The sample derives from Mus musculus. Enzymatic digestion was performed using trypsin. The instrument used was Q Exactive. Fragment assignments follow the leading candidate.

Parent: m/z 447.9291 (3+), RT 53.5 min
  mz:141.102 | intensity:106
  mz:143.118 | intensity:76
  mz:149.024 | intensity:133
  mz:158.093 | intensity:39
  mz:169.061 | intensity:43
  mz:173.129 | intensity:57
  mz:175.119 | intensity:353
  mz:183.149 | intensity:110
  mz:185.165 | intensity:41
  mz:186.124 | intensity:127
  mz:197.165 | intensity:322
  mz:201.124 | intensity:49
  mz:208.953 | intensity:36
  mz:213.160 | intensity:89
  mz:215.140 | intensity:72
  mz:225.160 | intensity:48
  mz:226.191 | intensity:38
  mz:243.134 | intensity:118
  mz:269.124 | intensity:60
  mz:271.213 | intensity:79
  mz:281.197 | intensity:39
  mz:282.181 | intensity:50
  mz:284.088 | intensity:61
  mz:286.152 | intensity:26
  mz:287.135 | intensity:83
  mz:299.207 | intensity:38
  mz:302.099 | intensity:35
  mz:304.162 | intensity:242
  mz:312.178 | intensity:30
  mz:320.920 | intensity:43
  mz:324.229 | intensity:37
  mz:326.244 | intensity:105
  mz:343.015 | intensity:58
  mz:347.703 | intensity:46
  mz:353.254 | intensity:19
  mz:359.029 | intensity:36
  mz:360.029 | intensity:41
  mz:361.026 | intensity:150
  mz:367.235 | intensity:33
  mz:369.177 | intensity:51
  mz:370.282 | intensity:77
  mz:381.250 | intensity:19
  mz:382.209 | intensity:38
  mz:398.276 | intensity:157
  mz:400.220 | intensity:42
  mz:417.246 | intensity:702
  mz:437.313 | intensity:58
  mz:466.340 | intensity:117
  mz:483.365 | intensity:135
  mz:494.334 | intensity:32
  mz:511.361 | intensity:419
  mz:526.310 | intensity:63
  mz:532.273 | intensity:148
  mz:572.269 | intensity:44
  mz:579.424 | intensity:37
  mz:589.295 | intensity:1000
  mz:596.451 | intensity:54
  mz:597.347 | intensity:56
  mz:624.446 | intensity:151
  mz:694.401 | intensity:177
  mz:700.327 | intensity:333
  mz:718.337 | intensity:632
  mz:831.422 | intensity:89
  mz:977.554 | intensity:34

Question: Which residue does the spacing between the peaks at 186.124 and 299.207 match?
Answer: The step is 113.083; leucine or isoleucine (L/I) has residue mass 113.084 and matches it.

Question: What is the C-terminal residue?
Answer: R, that is, arginine.

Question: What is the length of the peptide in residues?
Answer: The peptide is 11 residues long.

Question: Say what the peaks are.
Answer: y1 +R (175.119) | y2 +E (304.162) | y3 +L (417.246) | y4 +D (532.273) | y5 +G (589.295) | y6 +E (718.337) | y7 +I (831.422) | b1 +[Carbamidomethyl]-K (186.124) | b2 +L (299.207) | b3 +V (398.276) | b4 +I (511.361) | b5 +I (624.446) | y1-NH3 (158.093) | y2-H2O (286.152) | y2-NH3 (287.135) | y3-NH3 (400.220) | y5-NH3 (572.269) | y6-H2O (700.327) | b2-H2O (281.197) | b2-NH3 (282.181) | b2-H2O++ (141.102) | b3-NH3 (381.250) | b4-NH3 (494.334) | a2 (271.213) | a3 (370.282) | a4 (483.365) | a5 (596.451) | int(LV-CO) (185.165) | int(LV) (213.160) | int(IE-CO) (215.140) | int(IE) (243.134) | int(EGD-H2O) (284.088) | int(EGD) (302.099) | int(LVI) (326.244)

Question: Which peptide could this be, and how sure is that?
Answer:
#1 [Carbamidomethyl]-KLVIIEGDLER | strong